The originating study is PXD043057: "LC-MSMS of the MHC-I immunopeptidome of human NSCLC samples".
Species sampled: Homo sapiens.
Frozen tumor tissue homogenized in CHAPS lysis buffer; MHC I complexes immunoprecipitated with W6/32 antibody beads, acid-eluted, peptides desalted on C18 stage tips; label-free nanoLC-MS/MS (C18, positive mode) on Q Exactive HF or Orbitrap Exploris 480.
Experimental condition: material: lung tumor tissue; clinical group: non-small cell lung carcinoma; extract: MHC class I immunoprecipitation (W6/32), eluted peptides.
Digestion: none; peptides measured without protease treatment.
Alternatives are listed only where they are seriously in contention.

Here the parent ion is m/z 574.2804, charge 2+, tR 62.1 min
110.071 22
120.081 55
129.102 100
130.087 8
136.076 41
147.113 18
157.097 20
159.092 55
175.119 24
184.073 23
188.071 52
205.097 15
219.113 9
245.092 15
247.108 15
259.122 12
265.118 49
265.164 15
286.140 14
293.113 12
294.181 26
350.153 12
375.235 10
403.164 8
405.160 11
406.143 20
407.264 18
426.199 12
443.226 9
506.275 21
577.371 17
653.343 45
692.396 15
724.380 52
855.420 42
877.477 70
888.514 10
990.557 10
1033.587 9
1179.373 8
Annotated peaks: 159.092 is imm. W, 205.097 is y1, 426.199 is b4-NH3, 443.226 is b4
ID: KEGQSVQWW
Conf.: 0.90
PTMs: none
Monoisotopic mass: 1146.5458 Da
Error: +0.4 ppm
Cleavages seen: 2 of 8
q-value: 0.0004
Source protein: Serine incorporator 1 (SERINC1, Q9NRX5)
Organism: Homo sapiens
Looks chimeric with: GVIGQDGLLFK (2+), giving 147.113 is y1, 157.097 is b2, 294.181 is y2, 407.264 is y3, 577.371 is y5, 692.396 is y6, 877.477 is y8, 990.557 is y9